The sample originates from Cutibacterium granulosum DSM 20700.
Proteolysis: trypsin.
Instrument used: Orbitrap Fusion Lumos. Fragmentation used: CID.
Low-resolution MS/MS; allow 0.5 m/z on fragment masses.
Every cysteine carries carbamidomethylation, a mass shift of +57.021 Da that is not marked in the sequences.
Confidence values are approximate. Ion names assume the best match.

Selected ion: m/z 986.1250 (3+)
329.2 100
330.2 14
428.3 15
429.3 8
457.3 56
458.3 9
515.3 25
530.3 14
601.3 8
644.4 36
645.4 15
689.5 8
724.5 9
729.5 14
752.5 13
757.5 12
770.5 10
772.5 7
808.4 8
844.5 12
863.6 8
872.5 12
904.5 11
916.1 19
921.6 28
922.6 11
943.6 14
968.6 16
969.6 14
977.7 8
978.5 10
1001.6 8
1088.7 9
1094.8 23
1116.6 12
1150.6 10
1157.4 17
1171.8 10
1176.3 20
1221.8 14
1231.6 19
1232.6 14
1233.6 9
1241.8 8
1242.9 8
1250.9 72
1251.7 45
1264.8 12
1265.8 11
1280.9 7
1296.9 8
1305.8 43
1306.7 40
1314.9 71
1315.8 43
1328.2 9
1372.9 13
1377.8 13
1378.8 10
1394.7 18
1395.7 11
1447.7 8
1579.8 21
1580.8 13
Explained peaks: y3 +PGR (329.2); y4 +V (428.3); y5 +S (515.3); y6 +E (644.4); y7 +I (757.5); y8 +D (872.5); y10 +ED (1116.6); y11 +D (1231.6); y12 +Y (1394.7); y14 +GQ (1579.8); y22(2+) (1250.9); b5 (457.3); b9 (978.5); b11 +TA (1150.6); b13 +NI (1377.8); b13(2+) (689.5); b16(2+) +GQY (863.6); b21(2+) (1157.4); b22(2+) +E (1221.8); b24(2+) +SV (1314.9); y22-H2O(2+) (1241.8); b24-H2O(2+) (1305.8); b5+i (458.3); y6+i (645.4); y11+i (1232.6); b13+i (1378.8); y12+i (1395.7); y14+i (1580.8)
Peptide: SKGAIPCTYTANIGQYDEDDIESVPGR
Confidence in the match: high, 99%
PTMs: only the fixed ones
Cleavages seen: 13 of 26
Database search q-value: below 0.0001
From protein: Argininosuccinate synthase (argG, U1GJC9)
Residues: 33-59
Species: Cutibacterium granulosum
Neutral mass: 2955.353 Da
Residues whose order the peaks leave open: S1-I5, P6-Y9, T10-A11, N12-I13, G14-Q15, E18-D19, P25-R27